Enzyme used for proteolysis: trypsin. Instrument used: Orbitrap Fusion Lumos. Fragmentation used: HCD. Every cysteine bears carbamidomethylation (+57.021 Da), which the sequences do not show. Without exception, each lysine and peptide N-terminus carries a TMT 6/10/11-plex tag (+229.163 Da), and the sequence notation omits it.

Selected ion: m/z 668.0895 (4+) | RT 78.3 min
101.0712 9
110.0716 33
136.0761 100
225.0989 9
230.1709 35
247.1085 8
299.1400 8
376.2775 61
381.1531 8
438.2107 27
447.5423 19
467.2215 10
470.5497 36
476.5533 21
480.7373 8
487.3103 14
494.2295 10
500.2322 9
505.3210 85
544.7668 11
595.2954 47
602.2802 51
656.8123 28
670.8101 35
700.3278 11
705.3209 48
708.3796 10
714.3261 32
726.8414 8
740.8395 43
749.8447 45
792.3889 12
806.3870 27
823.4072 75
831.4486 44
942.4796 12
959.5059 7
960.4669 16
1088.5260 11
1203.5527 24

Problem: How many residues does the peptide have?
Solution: Peptide length = 18 residues.

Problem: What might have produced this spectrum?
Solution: SYDLDHQDHSALVQYYEK
Match confidence: firm

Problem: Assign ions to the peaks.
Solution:
101.07	immonium Q
110.07	immonium H
136.08	immonium Y
225.10	int(HS)
230.17	intact tag
376.28	y1
381.15	int(DHQ)
447.54	b9^3
476.55	b10^3
480.74	b6^2
487.31	y2-18
500.23	b11^3
505.32	y2
544.77	b7^2
595.30	b3
602.28	b8^2
670.81	b9^2
705.32	b10-18^2
708.38	b4
714.33	b10^2
740.84	b11-18^2
749.84	b11^2
806.39	b12^2
823.41	b5
831.45	y4
942.48	y5-17
959.51	y5
960.47	b6
1088.53	b7
1203.55	b8

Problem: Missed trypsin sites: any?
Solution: None present.

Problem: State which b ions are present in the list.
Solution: b3, b4, b5, b6, b7, b8, b9, b10, b11 and b12.

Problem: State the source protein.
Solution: 2-hydroxy-3-oxopropionate reductase (Dhaf_1173, B8G116), residues 269 to 286.